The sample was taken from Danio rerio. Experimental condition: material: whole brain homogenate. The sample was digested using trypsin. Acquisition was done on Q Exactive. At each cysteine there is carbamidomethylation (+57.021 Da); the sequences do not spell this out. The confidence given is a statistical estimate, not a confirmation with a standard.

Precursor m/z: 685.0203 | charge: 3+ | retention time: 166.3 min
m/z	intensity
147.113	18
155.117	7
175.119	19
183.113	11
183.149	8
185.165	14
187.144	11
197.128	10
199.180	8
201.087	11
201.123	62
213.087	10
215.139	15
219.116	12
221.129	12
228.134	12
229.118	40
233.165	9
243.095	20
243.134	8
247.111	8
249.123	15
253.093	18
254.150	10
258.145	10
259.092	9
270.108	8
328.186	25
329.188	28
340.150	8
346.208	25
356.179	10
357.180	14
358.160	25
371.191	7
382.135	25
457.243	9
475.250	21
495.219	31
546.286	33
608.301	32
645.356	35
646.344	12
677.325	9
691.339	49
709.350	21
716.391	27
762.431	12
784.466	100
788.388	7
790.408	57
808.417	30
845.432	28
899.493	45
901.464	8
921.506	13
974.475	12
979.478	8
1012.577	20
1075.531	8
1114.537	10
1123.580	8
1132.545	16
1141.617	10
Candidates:
1. DHELITVIGTEEAVAEAQK [firm, 99%]
Modified residues: none | Calculated monoisotopic mass: 2052.0375 Da | Mass error: +0.8 ppm | Share of listed intensity explained: 54% | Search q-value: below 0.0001 | Taxon: Danio rerio | Observed mass: 2052.039 Da
Peak identities:
- y(1) +K, 147.113
- y(3) +AQ, 346.208
- y(4) +E, 475.250
- y(5) +A, 546.286
- y(6) +V, 645.356
- y(7) +A, 716.391
- y(8) +E, 845.432
- y(9) +E, 974.475
- y(10) +T, 1075.531
- y(11) +G, 1132.545
- b(2) +DH, 253.093
- b(3) +E, 382.135
- b(4) +L, 495.219
- b(5) +I, 608.301
- b(6) +T, 709.350
- b(7) +V, 808.417
- b(8) +I, 921.506
- y(2)-NH3, 258.145
- y(4)-H2O, 457.243
- y(11)-H2O, 1114.537
- b(6)-H2O, 691.339
- b(7)-H2O, 790.408
- internal-TV-H2O, 183.113
- internal-IT-CO, 187.144
- internal-IT-H2O, 197.128
- internal-EA, 201.087
- internal-TV, 201.123
- internal-IT, 215.139
- internal-EL, 243.134
- internal-EE, 259.092
- internal-EAVA, 371.191